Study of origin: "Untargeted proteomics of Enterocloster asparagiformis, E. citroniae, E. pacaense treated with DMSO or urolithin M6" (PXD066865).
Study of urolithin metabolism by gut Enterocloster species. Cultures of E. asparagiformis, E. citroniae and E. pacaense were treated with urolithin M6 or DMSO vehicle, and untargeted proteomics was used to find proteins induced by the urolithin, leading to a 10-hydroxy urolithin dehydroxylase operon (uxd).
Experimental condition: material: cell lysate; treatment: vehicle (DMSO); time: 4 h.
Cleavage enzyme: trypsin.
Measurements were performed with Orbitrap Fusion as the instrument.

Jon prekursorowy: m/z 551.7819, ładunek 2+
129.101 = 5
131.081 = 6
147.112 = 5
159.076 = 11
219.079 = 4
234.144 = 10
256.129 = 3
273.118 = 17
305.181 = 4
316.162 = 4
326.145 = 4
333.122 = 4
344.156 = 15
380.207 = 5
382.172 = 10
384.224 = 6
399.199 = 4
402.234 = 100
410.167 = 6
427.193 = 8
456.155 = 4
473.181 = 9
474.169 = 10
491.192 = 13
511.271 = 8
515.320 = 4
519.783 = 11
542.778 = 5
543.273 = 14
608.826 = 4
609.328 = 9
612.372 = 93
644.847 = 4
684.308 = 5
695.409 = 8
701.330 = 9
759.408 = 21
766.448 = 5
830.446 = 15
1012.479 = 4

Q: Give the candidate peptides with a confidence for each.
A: TGNAM[Oxidation]PIPASK
Assignment confidence: 0.99

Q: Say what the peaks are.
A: {"y4": 402.234, "y6": 612.372, "y7": 759.408, "b3": 273.118, "y8": 830.446, "b4": 344.156, "precursor-NH3++": 543.273, "b5": 491.192, "precursor-CH4SO++": 519.783, "b2": 159.076, "y2": 234.144, "b5-NH3": 474.169, "b5-H2O": 473.181, "b7": 701.330, "y7-CH4SO": 695.409, "b5-CH4SO": 427.193, "y4-H2O": 384.224, "a2": 131.081, "y7++": 380.207, "y1-H2O": 129.101, "y8-CH4SO": 766.448, "precursor-H2O++": 542.778, "b7-NH3": 684.308, "y1": 147.112, "a4": 316.162, "y3": 305.181, "internal NAM[Oxidation]": 333.122, "internal AM[Oxidation]": 219.079, "y5": 515.320, "b4-H2O": 326.145, "internal PAS": 256.129}

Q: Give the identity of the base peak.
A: m/z 402.234 represents y4, namely the last 4 residues (PASK), charge 1+.

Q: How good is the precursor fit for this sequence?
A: The deviation from the calculated m/z of 551.7817 is +0.4 ppm.